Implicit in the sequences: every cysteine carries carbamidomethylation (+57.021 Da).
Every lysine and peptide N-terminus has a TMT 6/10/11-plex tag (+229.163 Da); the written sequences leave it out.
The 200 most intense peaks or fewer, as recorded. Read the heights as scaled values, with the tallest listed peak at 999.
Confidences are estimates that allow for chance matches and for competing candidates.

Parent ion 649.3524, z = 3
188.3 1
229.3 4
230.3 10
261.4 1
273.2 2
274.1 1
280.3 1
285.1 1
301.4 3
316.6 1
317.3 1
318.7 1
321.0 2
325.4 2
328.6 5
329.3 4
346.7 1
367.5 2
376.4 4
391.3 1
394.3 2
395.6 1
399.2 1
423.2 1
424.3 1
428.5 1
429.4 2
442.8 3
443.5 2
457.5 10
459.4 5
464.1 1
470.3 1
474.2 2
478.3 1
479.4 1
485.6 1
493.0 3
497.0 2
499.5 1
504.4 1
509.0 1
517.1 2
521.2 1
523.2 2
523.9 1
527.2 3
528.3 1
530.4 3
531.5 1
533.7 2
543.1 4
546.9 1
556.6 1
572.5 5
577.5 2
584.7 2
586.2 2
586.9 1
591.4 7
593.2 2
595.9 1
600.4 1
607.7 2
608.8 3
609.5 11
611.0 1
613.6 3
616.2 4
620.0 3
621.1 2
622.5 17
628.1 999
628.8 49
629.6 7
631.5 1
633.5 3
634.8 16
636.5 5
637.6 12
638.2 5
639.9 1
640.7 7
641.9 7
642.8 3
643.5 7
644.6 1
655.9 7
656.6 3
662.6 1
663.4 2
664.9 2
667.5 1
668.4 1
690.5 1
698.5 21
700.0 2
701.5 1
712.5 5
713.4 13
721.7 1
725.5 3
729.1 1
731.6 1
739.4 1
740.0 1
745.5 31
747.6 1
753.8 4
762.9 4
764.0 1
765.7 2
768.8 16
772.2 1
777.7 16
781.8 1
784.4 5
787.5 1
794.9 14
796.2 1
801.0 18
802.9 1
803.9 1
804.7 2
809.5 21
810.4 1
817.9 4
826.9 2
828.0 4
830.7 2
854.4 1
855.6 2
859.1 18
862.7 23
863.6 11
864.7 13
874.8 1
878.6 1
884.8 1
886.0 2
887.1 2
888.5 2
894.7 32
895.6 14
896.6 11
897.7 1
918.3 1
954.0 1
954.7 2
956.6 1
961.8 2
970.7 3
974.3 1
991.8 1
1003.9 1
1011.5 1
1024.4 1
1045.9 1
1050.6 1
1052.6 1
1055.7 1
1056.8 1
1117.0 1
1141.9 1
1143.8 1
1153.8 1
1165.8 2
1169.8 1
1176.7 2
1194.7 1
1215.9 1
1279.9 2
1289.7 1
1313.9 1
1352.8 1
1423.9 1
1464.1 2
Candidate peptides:
  VQPIYGGTNEIM(ox)K with a sodium ion in place of a proton (+21.982 Da) (unlocalised) [long shot, 25%]
Peaks accounted for: 745.5: y11++ | 809.5: y12++

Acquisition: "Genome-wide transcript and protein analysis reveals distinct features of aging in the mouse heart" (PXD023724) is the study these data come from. The sample was obtained from Mus musculus. Recorded for this sample: strain: Diversity Outbred; material: heart; mixed in run: 10 mice of ages 6, 12 and 18 months, both sexes. Protease used: trypsin. MS2 spectra: CID, acquired on Orbitrap Fusion. Fragment m/z values are accurate only to about 0.5.